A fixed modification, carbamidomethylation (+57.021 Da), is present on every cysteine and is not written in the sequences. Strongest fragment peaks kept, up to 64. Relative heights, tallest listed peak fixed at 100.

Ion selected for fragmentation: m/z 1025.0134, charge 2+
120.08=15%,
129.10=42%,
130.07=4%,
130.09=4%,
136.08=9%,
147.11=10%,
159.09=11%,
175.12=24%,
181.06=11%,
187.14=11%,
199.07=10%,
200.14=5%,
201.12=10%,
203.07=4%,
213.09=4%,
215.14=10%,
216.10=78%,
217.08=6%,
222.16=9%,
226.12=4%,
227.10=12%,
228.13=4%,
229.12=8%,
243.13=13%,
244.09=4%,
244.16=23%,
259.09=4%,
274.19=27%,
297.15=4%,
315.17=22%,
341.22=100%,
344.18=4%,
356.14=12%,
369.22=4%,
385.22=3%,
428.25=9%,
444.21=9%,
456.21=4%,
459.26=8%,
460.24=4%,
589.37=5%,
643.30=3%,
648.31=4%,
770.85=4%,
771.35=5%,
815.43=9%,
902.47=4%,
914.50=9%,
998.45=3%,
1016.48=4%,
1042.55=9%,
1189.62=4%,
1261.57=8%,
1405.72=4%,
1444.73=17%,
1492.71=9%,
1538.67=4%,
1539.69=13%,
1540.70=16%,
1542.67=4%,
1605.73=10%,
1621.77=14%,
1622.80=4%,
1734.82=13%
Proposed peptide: DAKLESDTFQVLQDVANR [high, 98%]
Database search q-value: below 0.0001
Taxon: Mus musculus
Stretches of unproven order: D1-K3, D7-T8, L12-D14, V15-N17
Labelled peaks: 175.12 y1 | 459.26 y4 | 815.43 y7 | 914.50 y8 | 1042.55 y9 | 1189.62 y10 | 1405.72 y12 | 1492.71 y13 | 1621.77 y14 | 1734.82 y15 | 315.17 b3 | 428.25 b4 | 297.15 b3-18 | 1016.48 p-17^2 | 120.08 immonium F

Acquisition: Biological source: Mus musculus. Sample details: material: male germ cells; time: round spermatids; fraction: fraction 1. The peptides result from digestion with trypsin. These are HCD spectra acquired on Q Exactive HF.